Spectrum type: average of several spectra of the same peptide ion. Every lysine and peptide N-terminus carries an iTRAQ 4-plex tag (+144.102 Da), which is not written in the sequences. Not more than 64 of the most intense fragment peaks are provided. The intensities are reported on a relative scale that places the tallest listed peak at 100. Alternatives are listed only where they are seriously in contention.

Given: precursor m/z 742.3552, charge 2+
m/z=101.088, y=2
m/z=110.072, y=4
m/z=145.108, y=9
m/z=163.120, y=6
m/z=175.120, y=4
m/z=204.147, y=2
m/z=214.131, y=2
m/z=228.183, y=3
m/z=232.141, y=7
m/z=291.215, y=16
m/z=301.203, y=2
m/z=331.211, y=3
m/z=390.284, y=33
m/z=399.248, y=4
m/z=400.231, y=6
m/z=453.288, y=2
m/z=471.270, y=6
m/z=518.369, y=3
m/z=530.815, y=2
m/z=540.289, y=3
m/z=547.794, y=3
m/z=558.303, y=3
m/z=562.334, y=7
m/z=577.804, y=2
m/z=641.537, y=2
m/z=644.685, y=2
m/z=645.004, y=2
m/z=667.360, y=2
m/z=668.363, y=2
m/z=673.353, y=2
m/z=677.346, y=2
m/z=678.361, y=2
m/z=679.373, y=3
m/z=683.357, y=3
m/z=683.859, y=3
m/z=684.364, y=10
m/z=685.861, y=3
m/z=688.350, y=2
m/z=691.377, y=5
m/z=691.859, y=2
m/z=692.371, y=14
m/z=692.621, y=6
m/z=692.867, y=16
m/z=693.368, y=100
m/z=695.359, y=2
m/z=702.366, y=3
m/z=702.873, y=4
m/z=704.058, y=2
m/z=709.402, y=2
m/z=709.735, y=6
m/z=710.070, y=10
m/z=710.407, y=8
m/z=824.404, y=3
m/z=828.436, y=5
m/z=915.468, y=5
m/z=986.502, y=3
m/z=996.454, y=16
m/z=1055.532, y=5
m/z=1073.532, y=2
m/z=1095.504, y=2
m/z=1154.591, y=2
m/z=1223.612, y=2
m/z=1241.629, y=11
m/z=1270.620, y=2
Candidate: SVS(ph)ASHEGDVK (0.99)
Molecular formula: C53[13C]6H99N16[15N]2O24P
Calculated mass: 1482.6959 Da
Matched intensity: 59%
Bond coverage: 9 of 10
Order taken from the database: G8-D9
Identified fragments: 110.072 -> imm. H, 145.108 -> intact tag, 204.147 -> a1, 232.141 -> b1, 291.215 -> y1, 331.211 -> b2, 390.284 -> y2, 400.231 -> b3-H3PO4, 471.270 -> b4-H3PO4, 558.303 -> b5-H3PO4, 562.334 -> y4, 577.804 -> y10-H3PO4^2, 691.377 -> y5, 693.368 -> precursor-H3PO4^2, 695.359 -> b6-H3PO4, 824.404 -> b7-H3PO4, 828.436 -> y6, 915.468 -> y7, 986.502 -> y8, 996.454 -> b9-H3PO4, 1055.532 -> y9-H3PO4, 1154.591 -> y10-H3PO4

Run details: organism=Mus musculus. Ions fragmented via HCD.